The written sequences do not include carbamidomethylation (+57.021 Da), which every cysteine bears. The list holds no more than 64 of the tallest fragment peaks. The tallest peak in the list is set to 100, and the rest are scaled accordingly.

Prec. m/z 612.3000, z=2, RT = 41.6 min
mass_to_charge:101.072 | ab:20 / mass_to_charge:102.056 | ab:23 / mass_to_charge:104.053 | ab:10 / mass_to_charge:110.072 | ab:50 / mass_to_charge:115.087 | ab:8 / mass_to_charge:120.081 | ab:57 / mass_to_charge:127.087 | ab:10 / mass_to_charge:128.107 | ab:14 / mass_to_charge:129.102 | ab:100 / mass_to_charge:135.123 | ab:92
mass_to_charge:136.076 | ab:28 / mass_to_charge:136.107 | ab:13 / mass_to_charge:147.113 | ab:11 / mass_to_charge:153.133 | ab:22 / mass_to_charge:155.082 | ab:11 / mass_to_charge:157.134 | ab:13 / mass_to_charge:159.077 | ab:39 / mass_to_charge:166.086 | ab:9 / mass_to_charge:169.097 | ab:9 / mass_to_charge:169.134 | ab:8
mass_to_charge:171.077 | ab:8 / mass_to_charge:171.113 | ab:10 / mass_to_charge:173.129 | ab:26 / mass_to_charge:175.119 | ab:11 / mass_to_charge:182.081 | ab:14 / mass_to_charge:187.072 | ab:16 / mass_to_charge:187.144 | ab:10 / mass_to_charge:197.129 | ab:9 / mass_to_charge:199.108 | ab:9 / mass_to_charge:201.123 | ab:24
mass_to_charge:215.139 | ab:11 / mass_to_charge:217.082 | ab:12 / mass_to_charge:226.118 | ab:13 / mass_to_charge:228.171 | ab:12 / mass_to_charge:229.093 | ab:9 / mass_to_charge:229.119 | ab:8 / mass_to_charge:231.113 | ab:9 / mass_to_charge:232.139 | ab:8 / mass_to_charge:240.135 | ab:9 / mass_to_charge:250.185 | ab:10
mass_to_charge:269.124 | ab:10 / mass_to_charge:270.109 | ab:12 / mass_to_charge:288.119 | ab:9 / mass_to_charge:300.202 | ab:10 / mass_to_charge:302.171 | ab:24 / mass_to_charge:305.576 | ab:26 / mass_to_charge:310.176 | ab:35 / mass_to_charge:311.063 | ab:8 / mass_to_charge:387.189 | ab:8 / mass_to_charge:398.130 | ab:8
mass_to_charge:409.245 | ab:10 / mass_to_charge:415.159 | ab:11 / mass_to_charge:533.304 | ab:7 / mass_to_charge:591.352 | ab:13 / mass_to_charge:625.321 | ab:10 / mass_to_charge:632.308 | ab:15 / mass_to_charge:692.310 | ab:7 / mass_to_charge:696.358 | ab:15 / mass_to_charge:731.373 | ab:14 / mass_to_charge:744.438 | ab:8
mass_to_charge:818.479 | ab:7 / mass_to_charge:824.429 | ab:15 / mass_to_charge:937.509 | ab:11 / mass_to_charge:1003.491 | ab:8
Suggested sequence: DANNLASEVKY
Confidence in the match: highly likely, 95%
Also possible: nothing close
Formula: C52H82N14O20
Calculated mass: 1222.5830 Da
Share of listed intensity explained: 19%
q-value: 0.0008
Precursor neutral mass: 1222.585 Da
Termini: one end was not made by the enzyme
Identified fragments:
* 102.056 = imm(E)
* 136.076 = imm(Y)
* 159.077 = a2
* 182.081 = y1
* 187.072 = b2
* 310.176 = y2
* 398.130 = b4-NH3
* 409.245 = y3
* 415.159 = b4
* 625.321 = y5
* 696.358 = y6

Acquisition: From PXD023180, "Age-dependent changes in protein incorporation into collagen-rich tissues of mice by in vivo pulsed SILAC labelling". Organism(s): Mus musculus. Conditions of this sample: treatment: pulsed SILAC heavy lysine diet. Digestion protease: trypsin. The spectra were recorded with HCD fragmentation.